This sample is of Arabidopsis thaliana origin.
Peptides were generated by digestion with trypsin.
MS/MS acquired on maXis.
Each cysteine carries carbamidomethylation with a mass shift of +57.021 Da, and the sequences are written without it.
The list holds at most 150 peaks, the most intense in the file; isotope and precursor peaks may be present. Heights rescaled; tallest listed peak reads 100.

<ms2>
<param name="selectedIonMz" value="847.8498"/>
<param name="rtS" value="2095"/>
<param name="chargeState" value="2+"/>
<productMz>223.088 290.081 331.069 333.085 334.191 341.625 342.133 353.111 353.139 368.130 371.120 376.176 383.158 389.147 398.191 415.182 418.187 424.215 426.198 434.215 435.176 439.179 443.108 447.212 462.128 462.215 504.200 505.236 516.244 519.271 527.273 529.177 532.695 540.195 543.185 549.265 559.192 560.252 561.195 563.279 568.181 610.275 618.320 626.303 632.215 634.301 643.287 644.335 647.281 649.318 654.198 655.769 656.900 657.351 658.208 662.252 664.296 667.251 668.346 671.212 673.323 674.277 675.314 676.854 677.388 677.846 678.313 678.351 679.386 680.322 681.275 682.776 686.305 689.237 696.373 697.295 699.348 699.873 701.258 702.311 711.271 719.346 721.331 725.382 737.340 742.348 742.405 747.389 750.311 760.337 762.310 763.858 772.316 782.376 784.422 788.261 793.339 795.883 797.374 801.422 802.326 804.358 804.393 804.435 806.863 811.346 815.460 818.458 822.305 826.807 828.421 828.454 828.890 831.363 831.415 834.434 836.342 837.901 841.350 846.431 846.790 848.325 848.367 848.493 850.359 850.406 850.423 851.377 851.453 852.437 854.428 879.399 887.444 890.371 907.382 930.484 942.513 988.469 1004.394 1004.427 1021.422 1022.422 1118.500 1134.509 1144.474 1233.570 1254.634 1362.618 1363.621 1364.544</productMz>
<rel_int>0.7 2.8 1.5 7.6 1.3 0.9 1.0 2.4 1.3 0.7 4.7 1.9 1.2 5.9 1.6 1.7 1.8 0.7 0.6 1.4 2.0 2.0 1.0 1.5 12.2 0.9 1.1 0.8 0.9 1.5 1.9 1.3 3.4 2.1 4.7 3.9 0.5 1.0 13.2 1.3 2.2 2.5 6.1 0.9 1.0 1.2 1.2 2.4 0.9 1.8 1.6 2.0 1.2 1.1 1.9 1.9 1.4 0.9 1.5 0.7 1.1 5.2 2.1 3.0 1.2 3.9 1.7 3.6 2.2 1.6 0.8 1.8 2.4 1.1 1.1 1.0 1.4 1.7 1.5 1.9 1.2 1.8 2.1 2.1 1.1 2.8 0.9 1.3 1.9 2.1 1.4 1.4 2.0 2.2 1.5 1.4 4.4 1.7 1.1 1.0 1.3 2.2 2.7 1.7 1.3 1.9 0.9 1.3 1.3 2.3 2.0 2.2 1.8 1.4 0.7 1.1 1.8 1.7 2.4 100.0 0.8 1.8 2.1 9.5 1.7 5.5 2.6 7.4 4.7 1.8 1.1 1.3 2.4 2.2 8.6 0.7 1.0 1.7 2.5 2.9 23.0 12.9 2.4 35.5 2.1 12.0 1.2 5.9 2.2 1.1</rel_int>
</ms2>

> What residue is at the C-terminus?
Residue: lysine (K).

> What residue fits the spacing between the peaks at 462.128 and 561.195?
That is a gap of 99.067, so it matches valine (V) (residue mass 99.068).

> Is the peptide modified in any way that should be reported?
No.

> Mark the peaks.
290.081 = int CE; 333.085 = b3; 389.147 = int CEV; 462.128 = b4; 543.185 = b5-18; 549.265 = y4; 561.195 = b5; 664.296 = y5; 674.277 = b6; 793.339 = y6; 907.382 = y7; 1004.394 = y8-17; 1021.422 = y8; 1022.422 = y8 isotope; 1134.509 = y9; 1233.570 = y10; 1362.618 = y11; 1363.621 = y11 isotope

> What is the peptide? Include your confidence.
1. DGCEVINNEDSEWK, firm, 99%

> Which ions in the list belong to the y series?
y4, y5, y6, y7, y8, y9, y10 and y11.

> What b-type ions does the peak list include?
b3, b4, b5 and b6.